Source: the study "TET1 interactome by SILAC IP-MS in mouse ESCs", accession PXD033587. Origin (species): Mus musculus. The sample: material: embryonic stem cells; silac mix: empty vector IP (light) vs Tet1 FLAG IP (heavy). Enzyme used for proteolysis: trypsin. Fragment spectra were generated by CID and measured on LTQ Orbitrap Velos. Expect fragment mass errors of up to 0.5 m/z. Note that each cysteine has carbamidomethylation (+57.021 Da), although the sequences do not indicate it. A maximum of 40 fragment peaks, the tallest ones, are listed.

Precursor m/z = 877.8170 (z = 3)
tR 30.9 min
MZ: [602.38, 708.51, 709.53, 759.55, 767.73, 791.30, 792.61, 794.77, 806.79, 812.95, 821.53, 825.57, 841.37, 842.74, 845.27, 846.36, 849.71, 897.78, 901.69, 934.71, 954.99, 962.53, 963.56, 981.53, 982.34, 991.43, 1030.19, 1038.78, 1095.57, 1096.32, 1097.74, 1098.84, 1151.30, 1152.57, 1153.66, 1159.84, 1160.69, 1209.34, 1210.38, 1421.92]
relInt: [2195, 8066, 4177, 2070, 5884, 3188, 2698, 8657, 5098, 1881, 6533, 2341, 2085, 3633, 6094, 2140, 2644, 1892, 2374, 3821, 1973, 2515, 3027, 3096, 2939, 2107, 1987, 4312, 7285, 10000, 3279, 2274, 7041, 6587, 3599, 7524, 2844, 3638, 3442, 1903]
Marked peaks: 708.51: y6, 821.53: y7, 934.71: y8, 1097.74: y9, 794.77: y13²⁺, 845.27: y14²⁺, 901.69: y15²⁺, 981.53: y16²⁺, 1038.78: y17²⁺, 1095.57: y18²⁺, 1159.84: y19²⁺, 1209.34: y20²⁺, 806.79: y20³⁺, 849.71: b14²⁺, 962.53: b16²⁺, 1421.92: y12 or b12, 709.53: y6 M+1, 1098.84: y9 M+1
Peptide call: TLVQNNCLTR[+10.0083]PNIYLIPDIDLK[+8.0142]
Posterior probability: 99%
Monoisotopic mass: 2630.4221 Da; Precursor error: +2.7 ppm; Intensity explained: 52%; Bond coverage: 12 of 21